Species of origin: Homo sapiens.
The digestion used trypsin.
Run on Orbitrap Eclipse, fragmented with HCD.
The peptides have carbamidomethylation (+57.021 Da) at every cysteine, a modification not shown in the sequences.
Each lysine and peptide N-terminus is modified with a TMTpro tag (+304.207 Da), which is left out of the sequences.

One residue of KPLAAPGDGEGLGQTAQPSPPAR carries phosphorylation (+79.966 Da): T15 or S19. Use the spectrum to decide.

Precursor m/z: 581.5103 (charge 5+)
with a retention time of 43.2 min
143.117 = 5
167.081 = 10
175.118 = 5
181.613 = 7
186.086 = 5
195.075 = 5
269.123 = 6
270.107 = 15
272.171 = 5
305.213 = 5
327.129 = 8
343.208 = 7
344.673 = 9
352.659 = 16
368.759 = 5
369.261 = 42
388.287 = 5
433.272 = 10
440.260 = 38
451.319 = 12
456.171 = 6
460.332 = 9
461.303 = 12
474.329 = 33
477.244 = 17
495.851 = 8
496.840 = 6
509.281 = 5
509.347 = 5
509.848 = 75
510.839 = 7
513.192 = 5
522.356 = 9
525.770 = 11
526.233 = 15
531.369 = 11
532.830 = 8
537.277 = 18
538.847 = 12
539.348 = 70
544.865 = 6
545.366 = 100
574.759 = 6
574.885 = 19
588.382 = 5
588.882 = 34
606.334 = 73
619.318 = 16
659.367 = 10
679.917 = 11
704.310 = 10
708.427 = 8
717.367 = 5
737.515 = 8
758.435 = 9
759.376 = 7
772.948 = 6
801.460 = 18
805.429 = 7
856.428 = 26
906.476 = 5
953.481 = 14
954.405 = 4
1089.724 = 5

Looking at y6(2+) at 352.659 and y6 at 704.310, the match is with S19, not with T15. The site is S19: KPLAAPGDGEGLGQTAQPS(+79.97)PPAR.

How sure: 99%
Interpreted peaks:
175.118  y1
186.086  GQ internal
270.107  PGD internal
305.213  whole tag
327.129  PGDG internal
343.208  y3
352.659  y6(2+)
369.261  b1(2+)
440.260  y4
456.171  PGDGE internal
474.329  b3(2+)
509.281  y5-H3PO4
509.848  b4(2+)
513.192  PGDGEG internal
545.366  b5(2+)
606.334  y6-H3PO4
679.917  b8(2+)
704.310  y6
708.427  b9(2+)
737.515  b1
772.948  b10(2+)
801.460  b11(2+)
805.429  y8-H3PO4
906.476  y9-H3PO4
1089.724  b5